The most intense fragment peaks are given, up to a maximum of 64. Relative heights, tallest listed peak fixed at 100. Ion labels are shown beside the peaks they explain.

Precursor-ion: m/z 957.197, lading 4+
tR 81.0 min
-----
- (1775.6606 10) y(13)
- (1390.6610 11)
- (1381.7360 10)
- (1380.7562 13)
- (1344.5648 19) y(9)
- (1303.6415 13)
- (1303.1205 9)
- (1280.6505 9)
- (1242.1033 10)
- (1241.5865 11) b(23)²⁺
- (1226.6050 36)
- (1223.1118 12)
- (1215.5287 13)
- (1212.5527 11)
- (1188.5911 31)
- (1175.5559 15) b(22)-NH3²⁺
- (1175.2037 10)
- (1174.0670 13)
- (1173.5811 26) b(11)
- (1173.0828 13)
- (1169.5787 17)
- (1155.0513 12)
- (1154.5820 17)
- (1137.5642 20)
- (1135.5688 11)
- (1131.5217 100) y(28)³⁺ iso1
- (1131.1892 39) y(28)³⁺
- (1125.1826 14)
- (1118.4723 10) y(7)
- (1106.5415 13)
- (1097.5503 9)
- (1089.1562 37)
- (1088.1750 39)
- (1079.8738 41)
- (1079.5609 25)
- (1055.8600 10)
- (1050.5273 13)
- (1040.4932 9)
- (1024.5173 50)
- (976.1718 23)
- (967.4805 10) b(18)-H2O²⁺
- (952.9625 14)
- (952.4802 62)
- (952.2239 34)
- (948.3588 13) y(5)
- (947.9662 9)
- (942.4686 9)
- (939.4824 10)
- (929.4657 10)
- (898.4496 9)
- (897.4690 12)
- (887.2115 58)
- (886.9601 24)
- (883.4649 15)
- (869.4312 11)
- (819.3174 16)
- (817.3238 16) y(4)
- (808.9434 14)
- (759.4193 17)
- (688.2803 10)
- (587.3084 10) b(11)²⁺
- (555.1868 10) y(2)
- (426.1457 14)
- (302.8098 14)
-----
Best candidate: SSPYPTDVARVVNAPIFHVNSDDPEAVMYVC(gsh)K - 35%

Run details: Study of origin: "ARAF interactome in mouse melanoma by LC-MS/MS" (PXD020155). Species sampled: Mus musculus. The study asks which proteins bind ARAF in NRAS-mutated mouse melanoma cells. Endogenous ARAF was immunoprecipitated from ARAF-only cells (BRAF and CRAF double knockout, 5 replicates) and from control cells with shRNA knockdown of ARAF (4 replicates). The immune complexes were compared by label-free quantitative LC-MS/MS. Experimental condition: strain: NRAS-mutated mouse melanoma cells; material: cultured melanoma cells; medium: HAM F-12 with 10% fetal bovine serum; extract: anti-ARAF immunoprecipitation, on-bead tryptic digest. The protease here was trypsin. These are HCD spectra acquired on Q Exactive HF-X.